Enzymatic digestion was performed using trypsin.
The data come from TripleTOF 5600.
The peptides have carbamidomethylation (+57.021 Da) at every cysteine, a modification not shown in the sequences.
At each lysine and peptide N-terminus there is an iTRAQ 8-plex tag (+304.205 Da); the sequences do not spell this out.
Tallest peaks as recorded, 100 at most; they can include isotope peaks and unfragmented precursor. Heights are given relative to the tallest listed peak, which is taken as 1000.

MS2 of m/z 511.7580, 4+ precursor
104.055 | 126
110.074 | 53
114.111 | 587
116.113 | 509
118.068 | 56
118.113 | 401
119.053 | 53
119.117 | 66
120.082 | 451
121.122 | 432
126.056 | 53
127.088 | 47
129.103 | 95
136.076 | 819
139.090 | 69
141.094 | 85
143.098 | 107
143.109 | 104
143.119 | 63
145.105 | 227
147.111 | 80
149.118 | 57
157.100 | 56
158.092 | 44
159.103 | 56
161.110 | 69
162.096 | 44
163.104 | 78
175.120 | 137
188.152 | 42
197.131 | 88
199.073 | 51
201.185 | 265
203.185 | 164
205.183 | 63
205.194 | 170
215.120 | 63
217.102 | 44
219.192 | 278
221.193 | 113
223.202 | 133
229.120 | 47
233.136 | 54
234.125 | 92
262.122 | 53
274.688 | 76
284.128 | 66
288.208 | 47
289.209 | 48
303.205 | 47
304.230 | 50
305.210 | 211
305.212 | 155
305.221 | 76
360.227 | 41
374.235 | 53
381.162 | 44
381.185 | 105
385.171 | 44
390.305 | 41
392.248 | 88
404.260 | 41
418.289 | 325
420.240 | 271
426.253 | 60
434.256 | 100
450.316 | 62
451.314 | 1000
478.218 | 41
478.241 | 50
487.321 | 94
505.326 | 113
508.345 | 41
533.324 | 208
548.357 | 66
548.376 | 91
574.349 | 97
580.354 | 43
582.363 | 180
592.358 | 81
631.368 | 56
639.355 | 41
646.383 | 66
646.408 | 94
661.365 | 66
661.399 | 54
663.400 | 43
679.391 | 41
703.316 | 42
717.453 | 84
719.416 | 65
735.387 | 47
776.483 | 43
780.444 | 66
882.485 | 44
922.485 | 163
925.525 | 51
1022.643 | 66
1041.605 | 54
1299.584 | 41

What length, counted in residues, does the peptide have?
Residue count: 12.

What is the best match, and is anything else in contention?
1. LSSSENFDDYMK | 99%

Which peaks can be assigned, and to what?
y1 451.314; y2 582.363; b1 418.289; b2 505.326; b3 592.358; b4 679.391; b6 922.485; b9 1299.584; b2-H2O 487.321; b3-H2O 574.349; a1 390.305; M immonium 104.055; Y immonium 136.076; cleaved tag 305.212; reporter 114.111; reporter 116.113; reporter 118.113; reporter 119.117; reporter 121.122

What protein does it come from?
Cytosolic fatty-acid binding proteins domain-containing protein (FABP4, A0ABI7W7X0), residues 11 to 22.

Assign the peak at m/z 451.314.
m/z 451.314 = y1; the last residue (K), charge 1+.

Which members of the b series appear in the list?
b1, b2, b3, b4, b6 and b9.

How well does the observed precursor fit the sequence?
Since the calculated m/z is 511.7593, the error works out to -2.5 ppm.